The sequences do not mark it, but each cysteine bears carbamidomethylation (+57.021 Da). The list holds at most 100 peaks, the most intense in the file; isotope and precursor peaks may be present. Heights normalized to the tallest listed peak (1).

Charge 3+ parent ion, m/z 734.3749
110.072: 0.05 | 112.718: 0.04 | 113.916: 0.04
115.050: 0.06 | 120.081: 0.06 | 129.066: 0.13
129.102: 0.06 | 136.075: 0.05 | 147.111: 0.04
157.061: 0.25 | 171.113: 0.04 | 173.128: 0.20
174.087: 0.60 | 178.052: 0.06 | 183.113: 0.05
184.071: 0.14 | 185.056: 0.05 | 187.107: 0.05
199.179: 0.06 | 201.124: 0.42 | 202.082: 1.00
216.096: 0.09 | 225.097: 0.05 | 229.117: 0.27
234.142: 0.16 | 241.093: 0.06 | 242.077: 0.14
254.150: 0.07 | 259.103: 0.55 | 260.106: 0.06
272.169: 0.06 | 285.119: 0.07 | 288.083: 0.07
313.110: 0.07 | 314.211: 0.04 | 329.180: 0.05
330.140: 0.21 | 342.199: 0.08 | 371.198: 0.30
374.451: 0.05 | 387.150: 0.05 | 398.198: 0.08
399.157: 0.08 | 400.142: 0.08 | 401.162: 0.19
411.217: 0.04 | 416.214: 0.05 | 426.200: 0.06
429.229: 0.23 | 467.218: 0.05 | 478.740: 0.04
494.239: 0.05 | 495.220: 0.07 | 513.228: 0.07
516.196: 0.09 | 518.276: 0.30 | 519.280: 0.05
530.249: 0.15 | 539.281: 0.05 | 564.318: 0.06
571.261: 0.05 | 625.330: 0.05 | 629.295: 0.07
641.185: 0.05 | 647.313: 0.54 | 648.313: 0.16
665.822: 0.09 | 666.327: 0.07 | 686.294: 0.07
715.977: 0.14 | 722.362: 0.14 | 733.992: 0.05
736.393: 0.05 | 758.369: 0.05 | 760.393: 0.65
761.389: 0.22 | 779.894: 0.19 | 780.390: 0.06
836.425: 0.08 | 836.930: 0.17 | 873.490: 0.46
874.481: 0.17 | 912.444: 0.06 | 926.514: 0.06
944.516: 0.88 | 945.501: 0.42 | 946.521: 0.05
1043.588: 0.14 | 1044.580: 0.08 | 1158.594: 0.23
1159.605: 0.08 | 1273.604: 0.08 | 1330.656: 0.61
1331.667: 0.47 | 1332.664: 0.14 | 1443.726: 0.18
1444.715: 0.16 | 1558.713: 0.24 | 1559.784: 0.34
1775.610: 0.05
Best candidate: NSGASLIDLGDDVALLEFHSK
Reliability: very high
Modified residues: none; Monoisotopic mass: 2200.1012 Da; Precursor mass error: +0.8 ppm; Explained intensity: 74%; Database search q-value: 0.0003; Protein: Probable 3-hydroxyacyl-CoA dehydrogenase (fadN, O32178); Residues: 478-498; Taxon: Bacillus subtilis; Precursor neutral mass: 2200.103 Da; Order not shown by the fragments: N1-S2, S5-L6, G10-D11
Annotated peaks:
mz,ion
147.111,y1
234.142,y2
371.198,y3
518.276,y4
647.313,y5
760.393,y6
873.490,y7
944.516,y8
1043.588,y9
1158.594,y10
1330.656,y12
665.822,y12^2+
1443.726,y13
722.362,y13^2+
779.894,y14^2+
836.425,y15^2+
202.082,b2
259.103,b3
330.140,b4
530.249,b6
758.369,b8
129.102,y1-18
629.295,y5-18
926.514,y8-18
184.071,b2-18
185.056,b2-17
241.093,b3-18
242.077,b3-17
313.110,b4-17
399.157,b5-18
400.142,b5-17
513.228,b6-17
625.330,b7-18
174.087,a2
129.066,GA internal
171.113,LG internal
173.128,SL-28 internal
183.113,SL-18 internal
201.124,SL internal
216.096,SGA internal
225.097,HS internal
229.117,ID internal
288.083,GDD internal
329.180,GASL internal
342.199,LID internal
387.150,GDDV internal
401.162,DLGD internal
429.229,SLID internal
110.072,imm. H
120.081,imm. F
260.106,b3 13C
519.280,y4 13C
648.313,y5 13C
666.327,y12^2+ 13C
780.390,y14^2+ 13C
1159.605,y10 13C
1331.667,y12 13C
1332.664,y12 13C2

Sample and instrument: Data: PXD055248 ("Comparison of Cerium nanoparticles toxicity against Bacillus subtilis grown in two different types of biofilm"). Source organism: Bacillus subtilis. Sample details: strain: NCIB3610. For digestion, trypsin was used. The measurements were made on Q Exactive.